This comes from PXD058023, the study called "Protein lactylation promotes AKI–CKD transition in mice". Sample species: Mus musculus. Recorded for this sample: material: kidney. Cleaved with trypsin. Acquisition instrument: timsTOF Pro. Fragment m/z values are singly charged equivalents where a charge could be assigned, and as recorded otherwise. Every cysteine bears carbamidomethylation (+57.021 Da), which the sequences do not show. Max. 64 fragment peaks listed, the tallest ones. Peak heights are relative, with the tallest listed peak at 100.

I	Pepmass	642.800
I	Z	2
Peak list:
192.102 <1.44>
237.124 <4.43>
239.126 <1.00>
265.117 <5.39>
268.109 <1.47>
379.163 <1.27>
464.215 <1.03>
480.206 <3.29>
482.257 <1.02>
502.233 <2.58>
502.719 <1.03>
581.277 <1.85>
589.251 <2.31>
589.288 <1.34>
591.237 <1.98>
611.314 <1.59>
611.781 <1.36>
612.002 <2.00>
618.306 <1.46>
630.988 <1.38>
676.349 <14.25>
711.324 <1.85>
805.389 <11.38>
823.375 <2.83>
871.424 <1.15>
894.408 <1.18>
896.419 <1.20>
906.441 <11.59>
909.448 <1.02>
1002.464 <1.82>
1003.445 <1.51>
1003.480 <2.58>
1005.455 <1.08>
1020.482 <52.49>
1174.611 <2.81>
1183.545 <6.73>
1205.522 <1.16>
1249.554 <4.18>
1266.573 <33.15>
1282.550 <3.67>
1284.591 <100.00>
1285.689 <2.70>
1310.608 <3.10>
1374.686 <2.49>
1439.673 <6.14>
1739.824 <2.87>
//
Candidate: TYNTEK(hib)AEDK
Confidence: 0.90
Mods: hydroxyisobutyrylation on K6
Chemical formula: C54H85N13O23
Theoretical neutral mass: 1283.5881 Da
Bond coverage: 7 of 9
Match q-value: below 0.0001
Source protein: Transmembrane 9 superfamily member 2 (Tm9sf2, P58021)
Location: 126-135
Precursor neutral mass: 1283.585 Da
Order not shown by the fragments: E8-K10
Annotated peaks: prec 1284.591, y(8) 1020.482, y(5) 676.349, y(7) 906.441, y(6) 805.389, y(9) 1183.545, b(2) 265.117, a(2) 237.124, b(4) 480.206, b(6) 823.375, y(8)-NH3++ 502.233, b(5)-H2O 591.237, y(8)-H2O 1002.464, y(8)-NH3 1003.445, b(3) 379.163, b(7) 894.408, b(8)-H2O 1005.455